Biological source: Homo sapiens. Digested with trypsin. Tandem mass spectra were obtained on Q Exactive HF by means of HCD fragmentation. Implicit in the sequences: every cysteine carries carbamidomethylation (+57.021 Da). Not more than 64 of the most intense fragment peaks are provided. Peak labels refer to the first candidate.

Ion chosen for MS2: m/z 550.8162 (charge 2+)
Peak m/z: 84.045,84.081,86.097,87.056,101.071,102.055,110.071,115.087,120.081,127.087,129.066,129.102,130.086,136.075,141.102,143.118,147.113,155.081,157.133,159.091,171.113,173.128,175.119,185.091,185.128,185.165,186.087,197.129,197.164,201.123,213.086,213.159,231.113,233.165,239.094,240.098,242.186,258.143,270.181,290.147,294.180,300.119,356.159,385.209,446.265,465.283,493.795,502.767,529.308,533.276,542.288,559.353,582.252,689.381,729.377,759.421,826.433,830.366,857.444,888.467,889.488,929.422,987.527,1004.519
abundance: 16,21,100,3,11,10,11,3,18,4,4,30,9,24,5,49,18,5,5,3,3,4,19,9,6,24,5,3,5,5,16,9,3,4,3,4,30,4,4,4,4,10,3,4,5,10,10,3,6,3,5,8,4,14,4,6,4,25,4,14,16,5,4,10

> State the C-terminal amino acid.
Lysine, i.e. K.

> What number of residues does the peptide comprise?
The peptide has 10 residues.

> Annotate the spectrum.
147.113: y1
446.265: y4
559.353: y5
759.421: y7
888.467: y8
987.527: y9
213.159: b2
542.288: b5
129.102: y1-H2O
130.086: y1-NH3
185.165: a2
385.209: internal ALEA
84.045: immonium E-H2O
84.081: immonium K-NH3
86.097: immonium L/I
102.055: immonium E

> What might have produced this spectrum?
IVEEALEAVK [0.99]

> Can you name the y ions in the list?
y1, y4, y5, y7, y8 and y9.

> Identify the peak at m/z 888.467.
m/z 888.467 = y8; the last 8 residues (EEALEAVK), charge 1+.

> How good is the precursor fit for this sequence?
The calculated m/z comes out at 550.8135, for an error of +4.9 ppm.

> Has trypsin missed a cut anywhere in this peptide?
None present.